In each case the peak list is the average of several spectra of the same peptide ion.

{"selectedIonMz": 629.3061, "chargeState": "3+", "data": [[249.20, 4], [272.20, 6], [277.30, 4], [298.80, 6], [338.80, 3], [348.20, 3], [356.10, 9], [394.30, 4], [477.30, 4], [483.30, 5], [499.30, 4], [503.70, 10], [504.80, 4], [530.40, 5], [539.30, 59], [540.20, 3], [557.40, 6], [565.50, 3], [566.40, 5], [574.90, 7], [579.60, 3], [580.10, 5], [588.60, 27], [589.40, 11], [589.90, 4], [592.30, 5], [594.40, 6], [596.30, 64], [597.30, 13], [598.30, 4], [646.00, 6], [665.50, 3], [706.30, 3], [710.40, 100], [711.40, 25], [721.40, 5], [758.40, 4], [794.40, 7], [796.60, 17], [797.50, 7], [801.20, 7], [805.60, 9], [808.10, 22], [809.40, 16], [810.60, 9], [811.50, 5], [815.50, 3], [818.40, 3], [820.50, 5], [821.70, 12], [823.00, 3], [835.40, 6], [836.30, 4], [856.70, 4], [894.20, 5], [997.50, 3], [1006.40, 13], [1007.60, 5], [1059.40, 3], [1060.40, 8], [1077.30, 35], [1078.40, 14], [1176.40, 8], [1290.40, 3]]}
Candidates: {"YIAEDNEGNAVNPNLPR": "99%"}
Modifications: none | Molecular formula: C80H124N24O29 | Share of listed intensity explained: 75% | Bonds covered: 12 of 16 | Organism: Escherichia coli
Peak assignments: 249.20 a2 | 272.20 y2 | 348.20 b3 | 356.10 y6^2 | 477.30 b4 | 499.30 y4 | 503.70 b9^2 | 539.30 b10^2 | 588.60 b11^2 | 592.30 b5 | 596.30 y5 | 597.30 y5 iso1 | 706.30 b6 | 710.40 y6 | 711.40 y6 iso1 | 796.60 y15-18^2 | 805.60 y15^2 | 808.10 b15^2 | 809.40 y7 | 810.60 y7 iso1 | 835.40 b7 | 836.30 b7 iso1 | 1006.40 b9 | 1007.60 b9 iso1 | 1059.40 b10-18 | 1060.40 b10-17 | 1077.30 b10 | 1078.40 b10 iso1 | 1176.40 b11 | 1290.40 b12

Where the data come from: The sample comes from Escherichia coli. Acquired with CID fragmentation. Fragment tolerance: 0.5 m/z.